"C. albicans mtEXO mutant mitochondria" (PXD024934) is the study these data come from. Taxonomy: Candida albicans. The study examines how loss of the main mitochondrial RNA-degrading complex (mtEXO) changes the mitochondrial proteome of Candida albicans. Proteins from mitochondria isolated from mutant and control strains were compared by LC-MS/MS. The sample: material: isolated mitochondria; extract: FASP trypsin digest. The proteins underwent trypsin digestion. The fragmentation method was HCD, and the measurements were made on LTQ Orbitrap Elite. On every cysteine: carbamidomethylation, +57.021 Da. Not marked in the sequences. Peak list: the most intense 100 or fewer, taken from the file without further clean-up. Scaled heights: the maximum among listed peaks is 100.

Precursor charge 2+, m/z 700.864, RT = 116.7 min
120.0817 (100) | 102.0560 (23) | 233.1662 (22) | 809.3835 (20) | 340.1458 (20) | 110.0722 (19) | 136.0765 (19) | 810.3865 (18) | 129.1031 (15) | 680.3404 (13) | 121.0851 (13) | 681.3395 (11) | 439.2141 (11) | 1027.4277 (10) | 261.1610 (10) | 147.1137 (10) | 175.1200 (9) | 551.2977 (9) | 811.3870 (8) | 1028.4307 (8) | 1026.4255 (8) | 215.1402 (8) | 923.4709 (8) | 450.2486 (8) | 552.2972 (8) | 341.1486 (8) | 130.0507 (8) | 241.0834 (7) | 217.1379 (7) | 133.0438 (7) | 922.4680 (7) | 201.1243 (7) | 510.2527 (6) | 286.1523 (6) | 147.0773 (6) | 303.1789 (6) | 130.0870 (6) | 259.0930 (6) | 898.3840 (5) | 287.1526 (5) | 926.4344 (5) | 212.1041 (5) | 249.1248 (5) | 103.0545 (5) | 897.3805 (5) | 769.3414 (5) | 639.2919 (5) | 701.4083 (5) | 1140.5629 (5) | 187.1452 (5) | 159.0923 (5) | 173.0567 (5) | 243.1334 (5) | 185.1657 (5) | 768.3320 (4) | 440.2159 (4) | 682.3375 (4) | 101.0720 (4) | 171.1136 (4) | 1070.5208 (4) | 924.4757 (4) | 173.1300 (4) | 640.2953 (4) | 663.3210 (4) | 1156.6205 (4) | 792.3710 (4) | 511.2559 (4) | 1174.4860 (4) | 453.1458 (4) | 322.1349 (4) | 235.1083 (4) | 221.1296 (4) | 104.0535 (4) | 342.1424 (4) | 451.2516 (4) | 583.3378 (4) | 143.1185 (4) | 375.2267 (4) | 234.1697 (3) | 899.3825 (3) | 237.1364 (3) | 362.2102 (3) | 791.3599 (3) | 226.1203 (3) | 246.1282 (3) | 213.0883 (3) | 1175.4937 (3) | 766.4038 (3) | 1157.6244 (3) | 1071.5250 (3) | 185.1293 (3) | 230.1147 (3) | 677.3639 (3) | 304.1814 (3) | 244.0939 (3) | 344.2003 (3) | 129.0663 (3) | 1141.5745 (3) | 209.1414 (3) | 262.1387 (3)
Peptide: IFTLCYEVLDK
Chance of being right: 0.99
Formula: C65H101N13O19S
Calculated monoisotopic mass: 1399.7057 Da
Intensity explained: 35%
Protein: Exportin (CRM1, A0A1D8PRR9)
Protein positions: 193-203
Stretches of unproven order: I1-F2, Y6-V8
Labelled peaks: 102.0560 E immonium, 120.0817 F immonium, 121.0851 F immonium 13C, 129.1031 y1-H2O, 130.0870 y1-NH3, 133.0438 C(cam) immonium, 136.0765 Y immonium, 147.1137 y1, 233.1662 a2, 234.1697 a2 13C, 261.1610 b2, 262.1387 y2, 344.2003 b3-H2O, 362.2102 b3, 375.2267 y3, 453.1458 internal CYE, 766.4038 y6, 926.4344 y7, 1140.5629 y9, 1141.5745 y9 13C